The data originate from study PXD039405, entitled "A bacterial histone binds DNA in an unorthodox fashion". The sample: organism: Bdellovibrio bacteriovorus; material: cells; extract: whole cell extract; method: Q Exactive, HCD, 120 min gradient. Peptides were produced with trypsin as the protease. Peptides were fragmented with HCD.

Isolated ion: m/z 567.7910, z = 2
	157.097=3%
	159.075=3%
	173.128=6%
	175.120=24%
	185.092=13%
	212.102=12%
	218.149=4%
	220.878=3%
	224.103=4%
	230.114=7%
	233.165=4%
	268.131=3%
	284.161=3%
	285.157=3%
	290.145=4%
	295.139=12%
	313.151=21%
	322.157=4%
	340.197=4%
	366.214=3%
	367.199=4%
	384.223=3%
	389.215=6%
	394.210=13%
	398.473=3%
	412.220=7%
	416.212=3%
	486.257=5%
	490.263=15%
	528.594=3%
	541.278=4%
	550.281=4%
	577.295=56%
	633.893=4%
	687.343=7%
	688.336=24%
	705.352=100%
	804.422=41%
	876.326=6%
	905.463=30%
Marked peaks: 175.120 is y1; 290.145 is y2; 389.215 is y3; 490.263 is y4; 577.295 is y5; 705.352 is y6; 804.422 is y7; 905.463 is y8; 230.114 is b3; 687.343 is y6-H2O; 212.102 is b3-H2O; 313.151 is b4-H2O; 412.220 is b5-H2O; 159.075 is int(GT); 416.212 is int(TVQS)
Shortlist:
1. AGTTVQSTVDR	0.99
Calculated mass: 1133.5677 Da
Precursor error: -0.2 ppm
Intensity explained: 70%
From protein: Protein BatD (B9G79_05395, A0A1Z3N6L3)
Precursor neutral mass: 1133.567 Da
Peptide ends: one end was not made by the enzyme